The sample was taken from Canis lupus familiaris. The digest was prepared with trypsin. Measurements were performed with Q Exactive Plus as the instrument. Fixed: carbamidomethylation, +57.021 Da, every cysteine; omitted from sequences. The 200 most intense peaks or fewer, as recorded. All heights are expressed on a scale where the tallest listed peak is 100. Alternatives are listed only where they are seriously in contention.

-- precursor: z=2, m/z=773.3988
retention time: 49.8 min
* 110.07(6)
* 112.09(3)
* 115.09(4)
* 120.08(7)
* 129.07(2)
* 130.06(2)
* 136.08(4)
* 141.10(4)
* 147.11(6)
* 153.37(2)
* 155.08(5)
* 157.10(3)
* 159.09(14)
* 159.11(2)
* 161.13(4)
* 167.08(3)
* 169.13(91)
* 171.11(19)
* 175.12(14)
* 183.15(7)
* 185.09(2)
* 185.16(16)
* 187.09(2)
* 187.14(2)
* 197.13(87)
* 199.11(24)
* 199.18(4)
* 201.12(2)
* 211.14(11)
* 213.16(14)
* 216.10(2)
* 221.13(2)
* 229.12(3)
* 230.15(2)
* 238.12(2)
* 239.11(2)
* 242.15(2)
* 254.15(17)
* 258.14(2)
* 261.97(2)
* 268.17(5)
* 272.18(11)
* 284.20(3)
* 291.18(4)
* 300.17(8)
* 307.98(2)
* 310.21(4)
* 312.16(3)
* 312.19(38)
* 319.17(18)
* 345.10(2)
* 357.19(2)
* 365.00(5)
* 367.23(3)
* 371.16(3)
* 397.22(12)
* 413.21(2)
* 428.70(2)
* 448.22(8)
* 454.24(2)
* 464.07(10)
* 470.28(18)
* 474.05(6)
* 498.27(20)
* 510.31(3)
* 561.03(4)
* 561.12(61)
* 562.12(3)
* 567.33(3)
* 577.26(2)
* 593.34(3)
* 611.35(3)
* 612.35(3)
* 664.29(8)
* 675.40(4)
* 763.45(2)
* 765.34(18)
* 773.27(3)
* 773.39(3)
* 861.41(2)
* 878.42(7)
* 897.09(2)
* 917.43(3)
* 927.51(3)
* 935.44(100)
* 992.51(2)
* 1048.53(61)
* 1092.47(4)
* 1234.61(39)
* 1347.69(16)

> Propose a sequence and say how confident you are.
TPLWIGLTSEEGSR
Estimated confidence: 0.99

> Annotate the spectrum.
y9+ (935.44) | y10+ (1048.53) | y11+ (1234.61) | b3+ (312.19) | b2+ (199.11) | b4+ (498.27) | a2+ (171.11) | y7+ (765.34) | y3+ (319.17) | a4+ (470.28) | y12+ (1347.69) | Imm-W (159.09) | y1+ (175.12) | int PLW (397.22) | int PL (211.14) | int LW (300.17) | y6+ (664.29) | y4+ (448.22) | int PL-CO (183.15) | y8+ (878.42) | b5-H2O+ (593.34) | a3+ (284.20) | p++ (773.39) | y9-H2O+ (917.43) | int PLWIG (567.33) | int PLWI (510.31) | Imm-R-NH3 (112.09) | b5+ (611.35) | y5+ (577.26) | b7-H2O+ (763.45) | int WIG (357.19)

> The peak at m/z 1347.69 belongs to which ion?
You are looking at y12+ at m/z 1347.69, which corresponds to the last 12 residues (LWIGLTSEEGSR), charge 1+.

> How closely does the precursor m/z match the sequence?
The m/z should be 773.3990 in theory, so the error is -0.3 ppm.